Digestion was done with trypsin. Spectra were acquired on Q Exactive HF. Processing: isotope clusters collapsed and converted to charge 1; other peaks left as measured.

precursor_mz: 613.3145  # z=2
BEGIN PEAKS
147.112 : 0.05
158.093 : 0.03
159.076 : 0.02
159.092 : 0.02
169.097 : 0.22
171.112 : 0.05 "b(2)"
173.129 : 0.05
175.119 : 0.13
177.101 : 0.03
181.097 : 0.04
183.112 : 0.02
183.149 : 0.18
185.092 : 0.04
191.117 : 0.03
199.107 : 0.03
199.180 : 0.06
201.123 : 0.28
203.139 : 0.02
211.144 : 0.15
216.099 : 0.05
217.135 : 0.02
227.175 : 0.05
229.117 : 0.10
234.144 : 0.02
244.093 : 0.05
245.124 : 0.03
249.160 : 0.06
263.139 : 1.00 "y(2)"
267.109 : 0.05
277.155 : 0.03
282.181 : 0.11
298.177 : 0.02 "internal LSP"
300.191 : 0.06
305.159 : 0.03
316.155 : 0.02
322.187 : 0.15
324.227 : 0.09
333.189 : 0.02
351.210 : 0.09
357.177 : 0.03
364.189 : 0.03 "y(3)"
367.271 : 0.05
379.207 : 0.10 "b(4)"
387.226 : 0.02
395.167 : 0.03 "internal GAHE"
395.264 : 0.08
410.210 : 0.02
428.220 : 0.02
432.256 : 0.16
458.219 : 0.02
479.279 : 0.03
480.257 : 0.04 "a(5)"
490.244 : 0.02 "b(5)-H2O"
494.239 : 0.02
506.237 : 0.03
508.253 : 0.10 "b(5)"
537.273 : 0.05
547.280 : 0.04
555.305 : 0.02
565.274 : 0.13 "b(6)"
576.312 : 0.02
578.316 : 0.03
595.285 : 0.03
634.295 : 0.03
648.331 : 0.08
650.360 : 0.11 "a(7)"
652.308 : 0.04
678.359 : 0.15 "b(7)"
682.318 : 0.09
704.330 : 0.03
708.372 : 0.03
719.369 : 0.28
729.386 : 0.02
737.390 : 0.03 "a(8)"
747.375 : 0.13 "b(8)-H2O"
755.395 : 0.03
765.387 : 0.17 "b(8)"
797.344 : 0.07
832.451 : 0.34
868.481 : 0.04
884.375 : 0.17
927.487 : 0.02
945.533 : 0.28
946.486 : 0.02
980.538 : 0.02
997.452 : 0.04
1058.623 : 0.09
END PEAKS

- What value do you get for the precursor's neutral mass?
  With 1.00728 as the proton mass, (m/z − 1.00728) × 2 = 1224.614 Da.

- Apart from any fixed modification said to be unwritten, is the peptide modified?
  No modification to report.

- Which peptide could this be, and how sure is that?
  LGAHEGLSPTPF
Conf.: 0.99

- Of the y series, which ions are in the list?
  y2 and y3.